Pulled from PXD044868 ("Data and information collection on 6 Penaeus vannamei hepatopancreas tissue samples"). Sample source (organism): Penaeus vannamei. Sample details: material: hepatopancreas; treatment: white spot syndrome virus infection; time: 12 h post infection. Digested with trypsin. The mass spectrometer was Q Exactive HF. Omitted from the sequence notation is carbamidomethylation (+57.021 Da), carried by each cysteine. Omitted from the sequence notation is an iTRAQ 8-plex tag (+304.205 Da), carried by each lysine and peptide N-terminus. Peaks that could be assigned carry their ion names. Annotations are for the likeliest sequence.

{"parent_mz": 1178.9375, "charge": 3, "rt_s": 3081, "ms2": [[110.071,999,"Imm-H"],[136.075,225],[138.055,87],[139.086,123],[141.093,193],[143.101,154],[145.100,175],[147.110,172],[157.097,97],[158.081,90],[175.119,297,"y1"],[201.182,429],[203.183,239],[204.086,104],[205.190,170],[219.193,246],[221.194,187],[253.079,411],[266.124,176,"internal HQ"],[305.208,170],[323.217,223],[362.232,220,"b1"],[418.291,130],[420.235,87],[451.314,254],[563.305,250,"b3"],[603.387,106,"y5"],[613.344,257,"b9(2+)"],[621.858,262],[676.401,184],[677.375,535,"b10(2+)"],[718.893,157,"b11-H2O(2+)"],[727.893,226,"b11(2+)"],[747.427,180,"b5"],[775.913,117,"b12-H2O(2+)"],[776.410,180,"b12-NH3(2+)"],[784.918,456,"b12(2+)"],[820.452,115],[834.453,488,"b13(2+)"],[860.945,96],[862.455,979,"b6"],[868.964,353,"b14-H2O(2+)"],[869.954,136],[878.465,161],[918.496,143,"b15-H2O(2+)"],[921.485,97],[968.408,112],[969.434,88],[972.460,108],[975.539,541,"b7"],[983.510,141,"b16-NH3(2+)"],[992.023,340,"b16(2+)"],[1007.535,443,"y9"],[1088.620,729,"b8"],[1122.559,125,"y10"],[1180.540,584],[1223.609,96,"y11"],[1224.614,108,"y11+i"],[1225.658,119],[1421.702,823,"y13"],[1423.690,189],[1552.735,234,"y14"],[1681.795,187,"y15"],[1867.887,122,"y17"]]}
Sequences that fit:
1. GSNIADILHQTNVSVEMPTTDSTSETITLR: 99%
Formula: C141[13C]7H248N41[15N]O55S | Calculated mass: 3533.7826 Da | Bond coverage: 19 of 29 | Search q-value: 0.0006